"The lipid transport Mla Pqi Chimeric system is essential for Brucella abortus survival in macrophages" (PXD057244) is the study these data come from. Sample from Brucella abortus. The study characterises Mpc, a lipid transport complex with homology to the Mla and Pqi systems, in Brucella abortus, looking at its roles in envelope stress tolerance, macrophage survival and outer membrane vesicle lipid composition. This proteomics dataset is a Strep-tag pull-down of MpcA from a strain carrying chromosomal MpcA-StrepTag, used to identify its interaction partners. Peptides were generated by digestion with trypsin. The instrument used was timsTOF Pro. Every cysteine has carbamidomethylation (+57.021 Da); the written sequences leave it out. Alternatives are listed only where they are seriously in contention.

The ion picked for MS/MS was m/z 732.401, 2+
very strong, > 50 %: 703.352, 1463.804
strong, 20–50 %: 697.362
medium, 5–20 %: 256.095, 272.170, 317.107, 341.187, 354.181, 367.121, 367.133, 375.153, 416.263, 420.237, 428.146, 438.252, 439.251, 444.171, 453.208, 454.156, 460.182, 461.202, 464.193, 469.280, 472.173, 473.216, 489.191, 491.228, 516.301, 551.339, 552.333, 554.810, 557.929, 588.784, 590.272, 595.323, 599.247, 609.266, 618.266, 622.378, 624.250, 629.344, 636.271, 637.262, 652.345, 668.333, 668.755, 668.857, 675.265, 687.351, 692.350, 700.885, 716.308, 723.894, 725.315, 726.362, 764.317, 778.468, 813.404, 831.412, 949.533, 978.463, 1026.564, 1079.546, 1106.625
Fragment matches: 438.252 is y4, 551.339 is y5 +I, 622.378 is y6 +A, 778.468 is y8 +GV, 949.533 is y10 +GN, 1026.564 is b12, 516.301 is y11-NH3++, 595.323 is y13-NH3++, 341.187 is b4-H2O, 726.362 is b9-NH3, 723.894 is precursor-NH3++
Top candidate: LGSTGVGNGVAIPHGK
Posterior probability: 0.90
Competing matches: nothing close
Calculated mass: 1462.7892 Da
Share of listed intensity explained: 16%
Bond coverage: 5 of 15
Protein match: PtsN, PTS system, nitrogen regulatory IIA component (ptsN, Q57FL5)
Position in protein: 53-68
Taxon: Brucella abortus
Neutral mass: 1462.787 Da
Order not shown by the fragments: L1-V6, G7-N8, G9-V10, P13-K16